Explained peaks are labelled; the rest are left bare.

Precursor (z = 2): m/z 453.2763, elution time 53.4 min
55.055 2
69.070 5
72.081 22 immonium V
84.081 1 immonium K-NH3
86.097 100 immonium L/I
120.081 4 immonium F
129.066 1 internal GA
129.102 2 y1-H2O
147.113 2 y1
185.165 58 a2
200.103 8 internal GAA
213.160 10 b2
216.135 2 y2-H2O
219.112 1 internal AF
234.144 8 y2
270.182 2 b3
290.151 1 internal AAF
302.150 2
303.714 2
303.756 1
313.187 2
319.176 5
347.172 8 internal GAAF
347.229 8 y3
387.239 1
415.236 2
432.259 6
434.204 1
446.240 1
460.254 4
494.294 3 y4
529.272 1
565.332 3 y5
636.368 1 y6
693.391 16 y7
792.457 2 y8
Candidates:
1. IVGAAFLSK: confident, 99%
Chemical formula: C43H72N10O11 | Share of listed intensity explained: 89% | Cleavages seen: 8 of 8 | Measured neutral mass: 904.538 Da | Order taken from the database: none

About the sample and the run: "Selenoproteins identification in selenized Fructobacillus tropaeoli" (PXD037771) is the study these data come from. Sample species: Fructobacillus tropaeoli. Recorded for this sample: strain: CRL 2034; material: cell-free extract; medium: MRSf; time: 24 h growth; extract: size-exclusion chromatography selenium peak fraction, trypsin digest. Digestion of the proteins employed trypsin. Measured on Q Exactive HF (HCD).